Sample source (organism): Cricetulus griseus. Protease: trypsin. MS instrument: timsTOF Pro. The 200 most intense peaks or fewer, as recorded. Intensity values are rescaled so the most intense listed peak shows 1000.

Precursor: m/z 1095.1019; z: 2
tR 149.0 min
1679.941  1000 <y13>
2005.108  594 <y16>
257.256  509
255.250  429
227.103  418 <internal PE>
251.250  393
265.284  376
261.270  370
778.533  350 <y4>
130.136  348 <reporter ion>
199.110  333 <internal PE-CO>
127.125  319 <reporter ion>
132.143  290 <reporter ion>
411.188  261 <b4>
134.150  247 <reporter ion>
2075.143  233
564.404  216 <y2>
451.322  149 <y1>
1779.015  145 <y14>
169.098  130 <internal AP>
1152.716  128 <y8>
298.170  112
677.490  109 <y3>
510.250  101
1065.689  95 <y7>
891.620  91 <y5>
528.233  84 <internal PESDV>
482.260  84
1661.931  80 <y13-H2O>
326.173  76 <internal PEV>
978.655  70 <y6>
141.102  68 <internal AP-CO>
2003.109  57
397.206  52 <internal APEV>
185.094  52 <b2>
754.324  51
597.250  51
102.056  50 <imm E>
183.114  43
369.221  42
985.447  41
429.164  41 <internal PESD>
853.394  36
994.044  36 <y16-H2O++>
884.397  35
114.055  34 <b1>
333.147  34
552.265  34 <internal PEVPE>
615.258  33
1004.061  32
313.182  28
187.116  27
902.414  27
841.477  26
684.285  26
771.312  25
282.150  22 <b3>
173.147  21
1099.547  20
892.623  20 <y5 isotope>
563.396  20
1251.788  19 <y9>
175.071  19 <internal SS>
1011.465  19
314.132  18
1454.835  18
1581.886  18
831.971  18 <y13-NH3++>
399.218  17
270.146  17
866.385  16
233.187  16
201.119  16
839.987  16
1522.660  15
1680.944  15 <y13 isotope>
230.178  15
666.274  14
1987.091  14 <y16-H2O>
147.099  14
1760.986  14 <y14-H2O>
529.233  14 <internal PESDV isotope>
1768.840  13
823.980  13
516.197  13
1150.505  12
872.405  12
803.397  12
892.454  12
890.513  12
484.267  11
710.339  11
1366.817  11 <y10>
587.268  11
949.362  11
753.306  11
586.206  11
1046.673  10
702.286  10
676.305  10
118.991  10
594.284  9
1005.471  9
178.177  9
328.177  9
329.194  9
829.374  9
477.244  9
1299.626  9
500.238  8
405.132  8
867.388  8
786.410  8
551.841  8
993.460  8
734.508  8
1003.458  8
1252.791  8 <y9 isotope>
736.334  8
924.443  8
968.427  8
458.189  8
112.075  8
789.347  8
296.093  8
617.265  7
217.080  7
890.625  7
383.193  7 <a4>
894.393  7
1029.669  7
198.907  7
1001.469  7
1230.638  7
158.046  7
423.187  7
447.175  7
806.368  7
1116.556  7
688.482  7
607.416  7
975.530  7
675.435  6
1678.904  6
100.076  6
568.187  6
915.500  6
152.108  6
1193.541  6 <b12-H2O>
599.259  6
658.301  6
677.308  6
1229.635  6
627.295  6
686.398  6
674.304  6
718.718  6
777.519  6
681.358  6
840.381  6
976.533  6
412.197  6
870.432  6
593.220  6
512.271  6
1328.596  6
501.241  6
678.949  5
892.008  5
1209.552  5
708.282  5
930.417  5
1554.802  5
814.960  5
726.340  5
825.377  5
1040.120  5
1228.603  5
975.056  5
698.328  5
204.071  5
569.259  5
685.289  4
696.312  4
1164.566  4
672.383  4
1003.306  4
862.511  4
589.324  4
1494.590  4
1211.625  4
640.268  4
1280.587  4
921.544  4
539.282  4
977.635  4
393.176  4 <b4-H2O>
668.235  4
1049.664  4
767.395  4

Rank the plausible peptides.
[Acetyl]-AAPEVPESDVSSSITLLK[TMTpro]
Reliability: 0.99

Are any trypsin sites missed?
Zero.

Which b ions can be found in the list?
b1, b2, b3 and b4.